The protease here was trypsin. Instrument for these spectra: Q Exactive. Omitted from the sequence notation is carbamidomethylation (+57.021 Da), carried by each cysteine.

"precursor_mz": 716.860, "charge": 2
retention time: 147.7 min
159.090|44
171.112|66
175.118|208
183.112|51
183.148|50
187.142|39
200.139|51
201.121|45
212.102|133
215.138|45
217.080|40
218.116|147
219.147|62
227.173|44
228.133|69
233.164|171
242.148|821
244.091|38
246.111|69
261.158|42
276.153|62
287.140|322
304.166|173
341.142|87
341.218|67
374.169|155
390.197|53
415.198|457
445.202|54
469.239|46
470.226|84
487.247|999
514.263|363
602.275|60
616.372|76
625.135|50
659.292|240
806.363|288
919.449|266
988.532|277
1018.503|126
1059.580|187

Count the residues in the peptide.
Residue count: 12.

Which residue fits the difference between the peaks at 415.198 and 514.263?
Subtraction gives 99.065, which matches the residue mass of valine (V) (99.068).

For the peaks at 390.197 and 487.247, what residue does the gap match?
The observed gap, 97.050, agrees with the residue mass of proline (P), 97.053.

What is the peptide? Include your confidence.
(+42.01)-MLQVLFGDPNEK
Confidence: near certain, 99%

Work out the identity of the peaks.
487.247 (y4) | 242.148 (LQ internal) | 415.198 (b3) | 514.263 (b4) | 287.140 (b2) | 806.363 (y7) | 919.449 (y8) | 659.292 (y6) | 233.164 (LF-CO internal) | 212.102 (PN internal) | 1018.503 (y9) | 341.142 (PNE internal) | 470.226 (y4-NH3) | 228.133 (QV internal) | 341.218 (LQV internal) | 276.153 (y2) | 602.275 (y5) | 390.197 (y3) | 200.139 (QV-CO internal) | 469.239 (y4-H2O) | 261.158 (LF internal) | 244.091 (NE internal)

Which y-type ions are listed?
y2, y3, y4, y5, y6, y7, y8 and y9.